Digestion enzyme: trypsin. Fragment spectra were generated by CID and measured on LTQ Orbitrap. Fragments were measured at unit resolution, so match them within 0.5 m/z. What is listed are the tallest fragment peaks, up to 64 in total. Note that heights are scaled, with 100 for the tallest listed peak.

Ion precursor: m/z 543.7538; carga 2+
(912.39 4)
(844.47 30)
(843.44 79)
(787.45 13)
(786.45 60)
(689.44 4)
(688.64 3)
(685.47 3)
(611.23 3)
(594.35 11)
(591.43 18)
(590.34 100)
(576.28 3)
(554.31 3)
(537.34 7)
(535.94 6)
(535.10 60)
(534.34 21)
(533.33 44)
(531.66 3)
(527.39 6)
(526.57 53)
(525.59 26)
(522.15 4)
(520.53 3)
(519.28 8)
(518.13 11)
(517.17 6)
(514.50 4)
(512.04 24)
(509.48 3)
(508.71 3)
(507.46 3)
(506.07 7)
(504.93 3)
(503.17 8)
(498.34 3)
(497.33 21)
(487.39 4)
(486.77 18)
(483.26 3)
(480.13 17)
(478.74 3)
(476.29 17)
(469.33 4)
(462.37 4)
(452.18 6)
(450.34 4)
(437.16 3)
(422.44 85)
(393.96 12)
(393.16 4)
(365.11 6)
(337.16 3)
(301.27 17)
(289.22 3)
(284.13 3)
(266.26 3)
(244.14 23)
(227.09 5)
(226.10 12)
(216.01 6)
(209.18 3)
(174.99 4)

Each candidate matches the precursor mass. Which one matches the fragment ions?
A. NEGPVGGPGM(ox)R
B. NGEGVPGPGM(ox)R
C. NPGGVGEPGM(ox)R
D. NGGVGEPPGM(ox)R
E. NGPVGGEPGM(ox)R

Choice A, NEGPVGGPGM(ox)R.

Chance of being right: 0.85
Other candidates: NEGPVGGP(ox)GMR | 0.15
Assignments under the best match:
476.29 y4
533.33 y5
590.34 y6
689.44 y7
786.45 y8
393.96 y8++
843.44 y9
422.44 y9++
486.77 y10++
244.14 b2
301.27 b3
497.33 b5
554.31 b6
611.23 b7
912.39 b10
226.10 b2-H2O
284.13 b3-NH3
537.34 b6-NH3
594.35 b7-NH3
469.33 a5
535.10 precursor-H2O++
498.34 b5 iso1
534.34 y5 iso1
591.43 y6 iso1
787.45 y8 iso1
844.47 y9 iso1